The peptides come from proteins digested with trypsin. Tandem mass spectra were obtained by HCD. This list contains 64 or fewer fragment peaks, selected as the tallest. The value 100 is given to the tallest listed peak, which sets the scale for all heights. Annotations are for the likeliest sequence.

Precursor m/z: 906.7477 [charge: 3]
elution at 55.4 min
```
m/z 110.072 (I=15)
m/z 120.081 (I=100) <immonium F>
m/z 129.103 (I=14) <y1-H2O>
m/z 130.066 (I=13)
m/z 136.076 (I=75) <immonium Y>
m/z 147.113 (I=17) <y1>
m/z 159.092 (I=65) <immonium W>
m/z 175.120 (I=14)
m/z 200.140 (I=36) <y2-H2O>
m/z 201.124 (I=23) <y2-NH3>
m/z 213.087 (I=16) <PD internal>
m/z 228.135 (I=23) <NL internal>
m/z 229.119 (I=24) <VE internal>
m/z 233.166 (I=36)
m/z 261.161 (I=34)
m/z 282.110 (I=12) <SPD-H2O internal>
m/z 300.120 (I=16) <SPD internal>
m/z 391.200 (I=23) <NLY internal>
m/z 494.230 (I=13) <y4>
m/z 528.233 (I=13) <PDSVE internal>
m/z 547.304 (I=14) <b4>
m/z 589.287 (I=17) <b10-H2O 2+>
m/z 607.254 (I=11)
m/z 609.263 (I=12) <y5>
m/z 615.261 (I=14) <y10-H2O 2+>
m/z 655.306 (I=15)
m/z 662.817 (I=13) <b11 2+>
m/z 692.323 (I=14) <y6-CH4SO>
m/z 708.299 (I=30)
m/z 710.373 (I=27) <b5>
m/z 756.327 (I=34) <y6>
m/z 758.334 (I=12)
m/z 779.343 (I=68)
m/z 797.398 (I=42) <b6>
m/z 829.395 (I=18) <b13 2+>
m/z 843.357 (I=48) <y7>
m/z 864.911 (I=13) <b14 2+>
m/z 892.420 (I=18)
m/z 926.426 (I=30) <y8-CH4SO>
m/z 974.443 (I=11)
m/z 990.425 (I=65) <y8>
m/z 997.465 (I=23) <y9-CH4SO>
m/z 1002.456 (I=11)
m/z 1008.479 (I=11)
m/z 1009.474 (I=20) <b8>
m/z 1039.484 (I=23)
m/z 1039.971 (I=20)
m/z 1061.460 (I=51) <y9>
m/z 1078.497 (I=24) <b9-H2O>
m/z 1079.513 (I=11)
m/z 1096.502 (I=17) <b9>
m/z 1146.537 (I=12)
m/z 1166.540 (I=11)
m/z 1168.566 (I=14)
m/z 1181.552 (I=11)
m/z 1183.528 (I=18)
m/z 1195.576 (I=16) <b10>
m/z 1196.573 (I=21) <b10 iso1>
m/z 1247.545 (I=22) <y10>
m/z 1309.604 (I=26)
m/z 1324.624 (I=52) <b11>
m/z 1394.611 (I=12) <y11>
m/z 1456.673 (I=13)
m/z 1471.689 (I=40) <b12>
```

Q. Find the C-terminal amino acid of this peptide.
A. Lysine, symbol K.

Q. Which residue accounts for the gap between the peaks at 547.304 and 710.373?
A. Observed 163.069, residue mass 163.063, matched to tyrosine (Y).

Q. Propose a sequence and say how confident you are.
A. {"RNLYYSPDSVEFWAFSFDEM(ox)AK": 0.99}